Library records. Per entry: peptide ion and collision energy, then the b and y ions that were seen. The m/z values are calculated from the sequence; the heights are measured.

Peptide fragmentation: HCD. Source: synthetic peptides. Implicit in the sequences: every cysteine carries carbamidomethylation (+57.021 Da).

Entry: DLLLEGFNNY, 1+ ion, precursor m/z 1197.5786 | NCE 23
788.419/1.00 "b_7"
743.299/0.79 "y_6"
856.384/0.65 "y_7"
614.257/0.61 "y_5"
1016.505/0.60 "b_9"
584.329/0.49 "b_5"
641.350/0.42 "b_6"
902.462/0.38 "b_8"
342.202/0.30 "b_3"
455.286/0.27 "b_4"
969.468/0.26 "y_8"
557.235/0.17 "y_4"
410.167/0.14 "y_3"
296.124/0.06 "y_2"
229.118/0.05 "b_2"

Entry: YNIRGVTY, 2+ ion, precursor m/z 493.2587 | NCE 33
182.081/1.00 "y_1"
822.447/0.63 "y_7"
703.389/0.61 "b_6"
708.404/0.54 "y_6"
283.129/0.52 "y_2"
804.436/0.48 "b_7"
278.114/0.24 "b_2"
595.320/0.24 "y_5"
604.320/0.17 "b_5"
547.299/0.11 "b_4"
402.722/0.03 "b_7++"

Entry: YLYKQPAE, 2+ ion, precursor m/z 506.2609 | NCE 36
316.150/1.00 "y_3"
277.155/0.52 "b_2"
696.372/0.44 "b_5"
148.060/0.41 "y_1"
219.098/0.40 "y_2"
735.367/0.34 "y_6"
572.304/0.25 "y_5"
444.209/0.20 "y_4"
440.218/0.09 "b_3"
568.313/0.08 "b_4"
848.451/0.06 "y_7"

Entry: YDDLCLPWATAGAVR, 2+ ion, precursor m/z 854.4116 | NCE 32
928.500/1.00 "y_9"
394.124/0.23 "b_3"
1041.584/0.17 "y_10"
1201.615/0.13 "y_11"
574.331/0.06 "y_6"
645.368/0.06 "y_7"
507.209/0.05 "b_4"
667.239/0.05 "b_5"
831.447/0.05 "y_8"
279.098/0.04 "b_2"
175.119/0.03 "y_1"
402.246/0.03 "y_4"
473.283/0.03 "y_5"
464.754/0.02 "y_9++"
274.187/0.01 "y_2"
780.323/0.01 "b_6"
1314.699/0.01 "y_12"

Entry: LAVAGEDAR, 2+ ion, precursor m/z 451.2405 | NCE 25
618.284/1.00 "y_6"
547.247/0.73 "y_5"
717.353/0.73 "y_7"
185.128/0.65 "b_2"
359.180/0.30 "y_7++"
284.197/0.28 "b_3"
788.390/0.21 "y_8"
246.156/0.16 "y_2"
355.234/0.08 "b_4"
490.226/0.05 "y_4"
361.183/0.04 "y_3"
309.646/0.02 "y_6++"
394.698/0.02 "y_8++"
175.119/0.01 "y_1"

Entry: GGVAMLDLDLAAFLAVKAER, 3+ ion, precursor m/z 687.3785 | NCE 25
822.970/1.00 "y_15++"
766.428/0.78 "y_14++"
888.490/0.73 "y_16++"
924.008/0.55 "y_17++"
214.119/0.25 "b_3"
708.914/0.25 "y_13++"
285.156/0.23 "b_4"
652.372/0.16 "y_12++"
416.196/0.14 "b_5"
1004.589/0.10 "y_9"
529.280/0.09 "b_6"
594.859/0.09 "y_11++"
786.483/0.08 "y_7"
1075.626/0.08 "y_10"
673.399/0.07 "y_6"
933.552/0.07 "y_8"
973.543/0.07 "y_18++"
175.119/0.05 "y_1"
503.294/0.04 "y_4"
538.317/0.04 "y_10++"
602.362/0.04 "y_5"
375.199/0.03 "y_3"
1188.710/0.03 "y_11"
1303.737/0.03 "y_12"
502.798/0.02 "y_9++"
467.279/0.01 "y_8++"
644.307/0.01 "b_7"

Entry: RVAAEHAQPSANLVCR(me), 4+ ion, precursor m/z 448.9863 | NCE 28
349.165/1.00 "y_2"
432.228/0.95 "b_8++"
448.234/0.76 "y_3"
616.810/0.70 "b_12++"
449.237/0.51 "b_13+++"
863.448/0.46 "b_8"
524.270/0.24 "b_10++"
559.789/0.19 "b_11++"
561.318/0.17 "y_4"
735.390/0.15 "b_7"
189.135/0.13 "y_1"
368.198/0.13 "b_7++"
332.680/0.10 "b_6++"
527.294/0.10 "b_5"
675.361/0.09 "y_5"
664.353/0.08 "b_6"
673.352/0.07 "b_13++"
224.620/0.06 "y_3++"
349.849/0.06 "b_10+++"
480.754/0.05 "b_9++"
281.163/0.02 "y_4++"
288.488/0.01 "b_8+++"

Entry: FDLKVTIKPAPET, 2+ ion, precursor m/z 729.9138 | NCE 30
346.161/1.00 "y_3"
514.251/0.54 "y_5"
856.477/0.40 "y_8"
955.546/0.39 "y_9"
263.103/0.37 "b_2"
603.350/0.34 "b_5"
642.346/0.25 "y_6"
598.866/0.20 "y_11++"
542.324/0.18 "y_10++"
376.187/0.17 "b_3"
504.282/0.14 "b_4"
1113.667/0.12 "b_10"
755.430/0.11 "y_7"
817.482/0.11 "b_7"
704.398/0.10 "b_6"
670.385/0.07 "b_12++"
1083.641/0.07 "y_10"
417.198/0.06 "y_4"
656.380/0.05 "y_12++"
945.577/0.04 "b_8"
120.066/0.03 "y_1"
249.108/0.03 "y_2"
521.818/0.03 "b_9++"
557.337/0.02 "b_10++"
605.863/0.02 "b_11++"
1042.630/0.01 "b_9"
1196.725/0.01 "y_11"

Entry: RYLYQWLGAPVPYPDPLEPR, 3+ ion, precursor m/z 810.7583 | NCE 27
1083.547/1.00 "y_9"
611.351/0.66 "y_5"
823.431/0.64 "y_7"
1151.600/0.60 "b_9"
1347.721/0.40 "b_11"
542.277/0.35 "y_9++"
1279.668/0.26 "y_11"
412.219/0.22 "y_7++"
540.785/0.22 "b_8++"
724.378/0.17 "b_5"
910.457/0.17 "b_6"
1080.562/0.16 "b_8"
272.172/0.15 "y_2"
1023.541/0.13 "b_7"
576.303/0.12 "b_9++"
624.830/0.10 "b_10++"
986.494/0.08 "y_8"
306.179/0.06 "y_5++"
512.274/0.06 "b_7++"
640.338/0.06 "y_11++"
455.732/0.05 "b_6++"
493.751/0.04 "y_8++"
1182.615/0.04 "y_10"
1407.727/0.04 "y_13"
596.319/0.03 "b_4"
726.378/0.03 "y_6"
1607.837/0.03 "b_13"
175.119/0.01 "y_1"
362.692/0.01 "b_5++"
433.256/0.01 "b_3"
1350.705/0.01 "y_12"

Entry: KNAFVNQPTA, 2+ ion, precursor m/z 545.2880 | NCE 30
288.155/1.00 "y_3"
802.421/0.59 "b_7"
560.319/0.29 "b_5"
461.251/0.19 "b_4"
674.362/0.16 "b_6"
191.103/0.14 "y_2"
337.685/0.12 "b_6++"
401.714/0.11 "b_7++"
314.182/0.07 "b_3"
500.764/0.06 "b_9++"
416.214/0.05 "y_4"
243.145/0.04 "b_2"
450.240/0.03 "b_8++"
530.257/0.03 "y_5"
280.663/0.02 "b_5++"
629.325/0.02 "y_6"

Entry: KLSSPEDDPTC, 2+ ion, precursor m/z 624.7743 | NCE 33
179.048/1.00 "y_1"
377.149/0.31 "y_3"
872.400/0.21 "b_8"
280.096/0.19 "y_2"
416.250/0.09 "b_4"
1070.500/0.07 "b_10"
329.218/0.06 "b_3"
757.373/0.06 "b_7"
242.186/0.05 "b_2"
833.298/0.04 "y_7"
492.176/0.03 "y_4"
642.346/0.03 "b_6"
436.703/0.01 "b_8++"
485.230/0.01 "b_9++"
535.754/0.01 "b_10++"

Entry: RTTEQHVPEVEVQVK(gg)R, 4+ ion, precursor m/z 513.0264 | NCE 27
653.823/1.00 "b_11++"
516.325/0.42 "y_3"
644.384/0.42 "y_4"
589.302/0.40 "b_10++"
852.432/0.32 "b_7"
539.767/0.31 "b_9++"
417.257/0.22 "y_2"
703.357/0.22 "b_12++"
426.720/0.18 "b_7++"
377.186/0.16 "b_6++"
599.333/0.16 "y_9++"
743.452/0.10 "y_5"
753.364/0.08 "b_6"
767.386/0.08 "b_13++"
175.119/0.07 "y_1"
616.305/0.07 "b_5"
372.230/0.05 "y_5++"
488.246/0.05 "b_4"
258.666/0.04 "y_3++"
322.696/0.04 "y_4++"
872.495/0.04 "y_6"
469.241/0.03 "b_12+++"
360.181/0.01 "b_9+++"